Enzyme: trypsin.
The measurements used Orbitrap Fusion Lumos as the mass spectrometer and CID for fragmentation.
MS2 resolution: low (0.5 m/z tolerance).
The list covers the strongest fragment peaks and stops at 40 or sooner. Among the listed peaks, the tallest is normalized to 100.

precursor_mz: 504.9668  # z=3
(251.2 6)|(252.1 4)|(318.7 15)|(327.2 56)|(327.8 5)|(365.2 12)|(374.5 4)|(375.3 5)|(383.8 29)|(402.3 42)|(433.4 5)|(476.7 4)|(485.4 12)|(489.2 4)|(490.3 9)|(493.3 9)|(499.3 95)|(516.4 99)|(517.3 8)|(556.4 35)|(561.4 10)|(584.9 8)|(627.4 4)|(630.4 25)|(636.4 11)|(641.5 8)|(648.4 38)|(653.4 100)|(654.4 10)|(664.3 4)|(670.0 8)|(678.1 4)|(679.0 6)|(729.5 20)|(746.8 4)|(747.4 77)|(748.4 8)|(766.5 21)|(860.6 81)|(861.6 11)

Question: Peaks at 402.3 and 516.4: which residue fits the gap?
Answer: Delta = 114.1; match: asparagine (N) (residue mass 114.0).

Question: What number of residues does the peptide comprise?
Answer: 12 amino acid residues.

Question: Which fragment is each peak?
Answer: y4+ (402.3) | y5+ (516.4) | y6+ (653.4) | y6++ (327.2) | y7+ (766.5) | y7++ (383.8) | y8++ (433.4) | y9++ (476.7) | b2+ (490.3) | b3+ (561.4) | b4+ (648.4) | b5+ (747.4) | b6+ (860.6) | b8++ (556.4) | b9++ (584.9) | b10++ (641.5) | b11++ (670.0) | y6-NH3+ (636.4) | b4-H2O+ (630.4) | b5-H2O+ (729.5) | y5+ iso1 (517.3) | y6+ iso1 (654.4) | b5+ iso1 (748.4) | b6+ iso1 (861.6)

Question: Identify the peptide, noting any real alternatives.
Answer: (+229.16)-FLASVLHNGLGR
P(correct): 0.99

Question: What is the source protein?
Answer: Large ribosomal subunit protein mL43 (MRPL43, Q8N983), residues 10 to 21.

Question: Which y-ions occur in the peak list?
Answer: y4, y5, y6, y7, y8 and y9.

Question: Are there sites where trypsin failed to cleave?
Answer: Missed cleavages: none.

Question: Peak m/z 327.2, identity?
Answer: It is y6++ at m/z 327.2: the last 6 residues (HNGLGR), charge 2+.